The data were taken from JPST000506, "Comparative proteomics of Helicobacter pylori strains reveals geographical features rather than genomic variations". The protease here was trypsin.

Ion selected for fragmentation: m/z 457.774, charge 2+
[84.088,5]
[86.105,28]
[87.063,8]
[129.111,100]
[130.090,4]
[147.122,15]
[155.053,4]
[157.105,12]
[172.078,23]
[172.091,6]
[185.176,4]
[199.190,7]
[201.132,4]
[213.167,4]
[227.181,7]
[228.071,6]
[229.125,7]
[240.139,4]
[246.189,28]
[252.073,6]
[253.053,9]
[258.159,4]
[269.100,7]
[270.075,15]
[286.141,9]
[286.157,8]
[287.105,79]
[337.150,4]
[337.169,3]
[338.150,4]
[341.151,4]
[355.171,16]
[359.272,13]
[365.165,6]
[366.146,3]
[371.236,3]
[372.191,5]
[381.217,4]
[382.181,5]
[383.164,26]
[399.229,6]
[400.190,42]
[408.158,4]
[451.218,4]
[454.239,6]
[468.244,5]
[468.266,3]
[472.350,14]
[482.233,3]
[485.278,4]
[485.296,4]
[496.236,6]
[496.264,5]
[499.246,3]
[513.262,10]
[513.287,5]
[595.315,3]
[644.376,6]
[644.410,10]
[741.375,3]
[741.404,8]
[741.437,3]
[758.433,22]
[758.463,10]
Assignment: GVNGDLIVK, probability 0.90
Modified residues: none
Chemical formula: C40H71N11O13
Monoisotopic mass: 913.5233 Da
Bonds covered: 4 of 8
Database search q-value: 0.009
From protein: S-ribosylhomocysteine lyase (luxS, O24931)
Protein positions: 31-39
Precursor neutral mass: 913.533 Da
Order taken from the database: G1-V2, G4-D5, I7-K9
Annotated peaks: {"y7": 758.433, "y4": 472.350, "y3": 359.272, "y6": 644.410, "y7-NH3": 741.404}